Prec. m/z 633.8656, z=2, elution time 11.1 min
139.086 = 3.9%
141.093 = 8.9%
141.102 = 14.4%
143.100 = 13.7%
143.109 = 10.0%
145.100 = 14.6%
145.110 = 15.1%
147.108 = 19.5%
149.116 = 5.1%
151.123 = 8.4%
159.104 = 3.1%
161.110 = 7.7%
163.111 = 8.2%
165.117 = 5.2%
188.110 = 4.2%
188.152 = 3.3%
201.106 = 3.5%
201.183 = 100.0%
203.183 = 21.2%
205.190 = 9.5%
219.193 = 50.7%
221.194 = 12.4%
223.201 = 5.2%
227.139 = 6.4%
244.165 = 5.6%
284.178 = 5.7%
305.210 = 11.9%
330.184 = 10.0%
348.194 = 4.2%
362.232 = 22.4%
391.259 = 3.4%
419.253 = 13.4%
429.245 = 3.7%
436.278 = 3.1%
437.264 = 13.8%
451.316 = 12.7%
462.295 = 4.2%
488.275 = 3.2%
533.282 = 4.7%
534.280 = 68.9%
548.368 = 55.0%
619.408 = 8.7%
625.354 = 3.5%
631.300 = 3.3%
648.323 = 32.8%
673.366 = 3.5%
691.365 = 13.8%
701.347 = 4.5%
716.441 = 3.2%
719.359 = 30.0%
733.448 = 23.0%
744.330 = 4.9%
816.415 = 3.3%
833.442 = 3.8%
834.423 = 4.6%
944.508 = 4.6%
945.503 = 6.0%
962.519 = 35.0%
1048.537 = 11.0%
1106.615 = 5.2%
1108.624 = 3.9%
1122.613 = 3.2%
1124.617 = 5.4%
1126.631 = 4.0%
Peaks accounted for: y1 +K[iTRAQ8plex] (451.316), y2 +P (548.368), y3 +A (619.408), y4 +N (733.448), b1 +[iTRAQ8plex]-G (362.232), b2 +G (419.253), b3 +N[Deamidated] (534.280), b4 +N (648.323), b5 +A (719.359), b6 +P (816.415), b4-NH3 (631.300), b5-H2O (701.347), a2 (391.259), a5 (691.365), p-NH3^2+ (625.354), whole tag (305.210)
Assignment: [iTRAQ8plex]-GGN[Deamidated]NAPK[iTRAQ8plex]
Match confidence: 0.99
PTMs: an iTRAQ 8-plex tag on the N-terminus, deamidation on N3 and an iTRAQ 8-plex tag on K7
Molecular formula: C40[13C]14H91N15[15N]2O17
Theoretical neutral mass: 1265.7189 Da
Bonds covered: 6 of 6
Taxon: Microcystis aeruginosa
Measured neutral mass: 1265.717 Da
Order not shown by the fragments: none

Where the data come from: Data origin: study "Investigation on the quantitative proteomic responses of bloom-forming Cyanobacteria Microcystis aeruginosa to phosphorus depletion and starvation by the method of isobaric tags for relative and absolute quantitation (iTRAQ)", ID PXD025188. Source species: Microcystis aeruginosa. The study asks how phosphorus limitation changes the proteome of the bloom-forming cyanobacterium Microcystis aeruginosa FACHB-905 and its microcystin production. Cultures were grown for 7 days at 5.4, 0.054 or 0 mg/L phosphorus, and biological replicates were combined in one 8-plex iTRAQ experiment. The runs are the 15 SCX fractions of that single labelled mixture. Recorded for this sample: strain: FACHB-905; material: cells; medium: BG-11 with varied phosphorus; time: 7 days; mixed conditions: phosphorus 5.4 mg/L (2 replicates), 0.054 mg/L (3 replicates), 0 mg/L (3 replicates); fraction: SCX fraction 9. Protein cleavage by trypsin. Tandem mass spectra were obtained on Q Exactive HF by means of HCD fragmentation.